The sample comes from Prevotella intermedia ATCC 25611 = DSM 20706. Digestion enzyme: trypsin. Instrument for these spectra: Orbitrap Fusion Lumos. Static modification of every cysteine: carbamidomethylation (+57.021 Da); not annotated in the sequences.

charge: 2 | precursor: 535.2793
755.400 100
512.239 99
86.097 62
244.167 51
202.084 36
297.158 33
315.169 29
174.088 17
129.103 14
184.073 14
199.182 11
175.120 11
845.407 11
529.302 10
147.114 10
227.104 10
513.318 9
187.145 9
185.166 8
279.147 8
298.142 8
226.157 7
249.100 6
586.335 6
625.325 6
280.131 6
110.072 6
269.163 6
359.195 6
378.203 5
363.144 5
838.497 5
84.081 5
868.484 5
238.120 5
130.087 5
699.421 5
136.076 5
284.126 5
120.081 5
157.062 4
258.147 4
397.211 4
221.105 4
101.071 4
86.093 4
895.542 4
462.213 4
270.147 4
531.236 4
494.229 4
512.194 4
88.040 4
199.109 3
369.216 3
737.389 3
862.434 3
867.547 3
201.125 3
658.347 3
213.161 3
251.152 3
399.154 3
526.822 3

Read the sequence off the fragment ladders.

Since the precursor at m/z 535.2793 has charge 2+, its neutral mass is 1068.544 Da.

y ions in order from the C-terminus, measured from water plus a proton (19.018):
y1 147.114: +128.096 = K
y2 244.167: +97.053 = P
y3 359.195: +115.028 = D
y5 529.302: +170.107 = maybe A + V, or G + L/I; order not shown
y6 658.347: +129.045 = E
y7 755.400: +97.053 = P
y8 868.484: +113.084 = L/I
Between the last y ion and the whole peptide (MH+): 201.07 = maybe N + S; order not shown

b ions: N-terminus first, starting mass one proton (1.007):
b2 202.084: +201.077 = maybe N + S; order not shown
b3 315.169: +113.085 = L/I

Combined: {201.077}LPE{170.107}DPK. These steps give only the mass of each gap. Leu and Ile weigh the same, so both are written L.

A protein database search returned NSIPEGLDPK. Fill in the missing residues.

The gap of 201.077 is NS, calculated 201.075.
The gap of 170.107 is GL, calculated 170.106.
Its calculated mass is 1068.545 Da, and the precursor gives 1068.544.

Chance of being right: 0.99
Fragment assignments:
- 84.081: Imm-K-NH3
- 86.097: Imm-L/I
- 88.040: Imm-D
- 129.103: y1-H2O
- 130.087: y1-NH3
- 147.114: y1
- 174.088: a2
- 184.073: b2-H2O
- 199.109: PE-CO internal
- 201.125: SI internal
- 202.084: b2
- 226.157: y2-H2O
- 227.104: PE internal
- 244.167: y2
- 284.126: PEG internal
- 297.158: b3-H2O
- 298.142: b3-NH3
- 315.169: b3
- 359.195: y3
- 378.203: y7(2+)
- 397.211: IPEG internal
- 512.239: PEGLD internal
- 529.302: y5
- 658.347: y6
- 737.389: y7-H2O
- 755.400: y7
- 868.484: y8